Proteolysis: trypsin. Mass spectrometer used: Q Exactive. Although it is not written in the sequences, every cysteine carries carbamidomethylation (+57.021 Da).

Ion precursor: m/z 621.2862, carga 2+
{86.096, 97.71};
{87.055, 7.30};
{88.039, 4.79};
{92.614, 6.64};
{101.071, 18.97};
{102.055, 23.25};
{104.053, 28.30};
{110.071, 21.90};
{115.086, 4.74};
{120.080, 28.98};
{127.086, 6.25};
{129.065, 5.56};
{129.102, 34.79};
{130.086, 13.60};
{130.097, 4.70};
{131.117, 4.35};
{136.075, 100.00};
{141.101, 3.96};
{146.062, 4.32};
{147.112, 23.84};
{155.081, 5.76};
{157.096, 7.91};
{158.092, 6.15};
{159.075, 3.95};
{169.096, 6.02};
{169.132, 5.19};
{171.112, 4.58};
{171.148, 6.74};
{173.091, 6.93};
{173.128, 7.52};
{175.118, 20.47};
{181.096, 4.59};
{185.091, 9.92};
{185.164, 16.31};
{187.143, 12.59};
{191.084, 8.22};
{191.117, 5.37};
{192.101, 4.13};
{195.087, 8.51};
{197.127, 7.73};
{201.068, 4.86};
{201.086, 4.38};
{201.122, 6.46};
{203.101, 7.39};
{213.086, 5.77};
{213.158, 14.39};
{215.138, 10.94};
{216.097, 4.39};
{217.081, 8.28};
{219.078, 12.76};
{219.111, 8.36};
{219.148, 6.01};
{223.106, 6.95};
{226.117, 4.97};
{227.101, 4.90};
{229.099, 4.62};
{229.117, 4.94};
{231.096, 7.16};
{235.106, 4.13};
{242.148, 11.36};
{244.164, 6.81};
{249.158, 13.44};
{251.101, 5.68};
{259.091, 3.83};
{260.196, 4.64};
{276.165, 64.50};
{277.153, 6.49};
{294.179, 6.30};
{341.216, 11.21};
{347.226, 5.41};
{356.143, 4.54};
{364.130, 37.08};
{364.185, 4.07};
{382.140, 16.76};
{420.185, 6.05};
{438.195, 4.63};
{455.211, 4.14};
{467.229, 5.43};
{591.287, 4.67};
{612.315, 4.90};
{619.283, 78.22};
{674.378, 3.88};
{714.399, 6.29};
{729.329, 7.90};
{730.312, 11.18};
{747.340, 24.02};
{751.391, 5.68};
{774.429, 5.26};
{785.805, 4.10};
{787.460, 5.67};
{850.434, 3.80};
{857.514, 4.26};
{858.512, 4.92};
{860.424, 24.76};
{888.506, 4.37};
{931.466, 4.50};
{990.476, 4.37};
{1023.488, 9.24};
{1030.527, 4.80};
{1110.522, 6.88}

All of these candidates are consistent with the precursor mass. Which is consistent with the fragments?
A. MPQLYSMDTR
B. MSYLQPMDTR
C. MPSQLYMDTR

Answer B: MSYLQPMDTR. Matches among the b and y ions: 4 for A, 9 for B and 4 for C.

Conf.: very strong
Peaks accounted for: [(175.118, "y1"), (276.165, "y2"), (619.283, "y5"), (747.340, "y6"), (860.424, "y7"), (1023.488, "y8"), (1110.522, "y9"), (219.078, "b2"), (382.140, "b3"), (158.092, "y1-NH3"), (729.329, "y6-H2O"), (730.312, "y6-NH3"), (201.068, "b2-H2O"), (364.130, "b3-H2O"), (191.084, "a2"), (217.081, "internal DT"), (223.106, "internal SY-CO"), (226.117, "internal QP"), (229.099, "internal PM"), (242.148, "internal LQ"), (249.158, "internal YL-CO"), (251.101, "internal SY"), (277.153, "internal YL"), (364.185, "internal SYL"), (86.096, "imm(L/I)"), (88.039, "imm(D)"), (101.071, "imm(Q)"), (104.053, "imm(M)"), (136.075, "imm(Y)")]